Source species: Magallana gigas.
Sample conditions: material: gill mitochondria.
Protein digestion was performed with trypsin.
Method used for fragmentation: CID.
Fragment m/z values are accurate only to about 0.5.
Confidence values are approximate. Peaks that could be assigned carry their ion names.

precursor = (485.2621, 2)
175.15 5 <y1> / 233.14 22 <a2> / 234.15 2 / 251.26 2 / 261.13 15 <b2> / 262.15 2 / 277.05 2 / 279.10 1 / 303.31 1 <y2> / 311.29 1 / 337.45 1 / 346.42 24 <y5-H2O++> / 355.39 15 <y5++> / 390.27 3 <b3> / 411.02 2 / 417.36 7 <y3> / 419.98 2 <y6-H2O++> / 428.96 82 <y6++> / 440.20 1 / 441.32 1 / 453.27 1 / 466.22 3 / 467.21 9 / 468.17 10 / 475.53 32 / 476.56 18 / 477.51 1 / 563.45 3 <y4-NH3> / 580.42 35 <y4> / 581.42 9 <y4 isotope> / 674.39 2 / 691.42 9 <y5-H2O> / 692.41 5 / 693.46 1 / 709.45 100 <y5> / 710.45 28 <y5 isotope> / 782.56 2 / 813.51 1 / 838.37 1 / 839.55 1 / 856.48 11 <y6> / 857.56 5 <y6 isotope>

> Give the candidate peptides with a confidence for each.
1. IFEYNKR [0.99]

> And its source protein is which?
(S)-3-amino-2-methylpropionate transaminase (CGI_10025808, K1QXS3), residues 219 to 225 (shared; other genes: 1).

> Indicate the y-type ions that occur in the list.
y1, y2, y3, y4, y5 and y6.

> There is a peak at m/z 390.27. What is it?
The signal at m/z 390.27 corresponds to b3, namely the first 3 residues (IFE), charge 1+.

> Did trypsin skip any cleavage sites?
The peptide has 1, after K6.